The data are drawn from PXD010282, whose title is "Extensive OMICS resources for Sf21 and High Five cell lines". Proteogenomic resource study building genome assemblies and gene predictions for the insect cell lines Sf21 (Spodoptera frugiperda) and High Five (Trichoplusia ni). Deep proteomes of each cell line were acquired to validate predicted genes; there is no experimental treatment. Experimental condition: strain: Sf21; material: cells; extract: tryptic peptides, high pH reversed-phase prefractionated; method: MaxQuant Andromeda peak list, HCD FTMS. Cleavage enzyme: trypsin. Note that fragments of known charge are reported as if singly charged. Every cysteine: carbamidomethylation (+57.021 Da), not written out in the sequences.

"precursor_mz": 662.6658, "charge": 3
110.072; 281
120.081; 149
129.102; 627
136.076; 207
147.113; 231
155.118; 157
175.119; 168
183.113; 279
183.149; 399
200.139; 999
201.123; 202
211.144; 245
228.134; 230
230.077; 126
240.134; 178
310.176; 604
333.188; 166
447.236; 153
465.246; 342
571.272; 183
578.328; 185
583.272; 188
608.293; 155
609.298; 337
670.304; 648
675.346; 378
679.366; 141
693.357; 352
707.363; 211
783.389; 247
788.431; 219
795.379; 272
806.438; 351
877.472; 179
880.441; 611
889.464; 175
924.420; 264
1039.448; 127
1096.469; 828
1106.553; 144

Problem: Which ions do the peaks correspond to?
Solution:
670.304: y6
129.102: y1-H2O
880.441: y8
310.176: y2
183.149: internal PL-CO
675.346: b6-H2O
693.357: b6
806.438: b7
465.246: b4
110.072: immonium H
783.389: y7
211.144: internal PL
147.113: y1
788.431: b7-H2O
136.076: immonium Y
201.123: a2
583.272: y5
578.328: b5
571.272: internal PLSSAD
877.472: b8
447.236: b4-H2O
1106.553: b10
230.077: internal ND

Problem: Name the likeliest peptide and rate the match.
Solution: EVVHIDIANDPLSSADYK
ID confidence: firm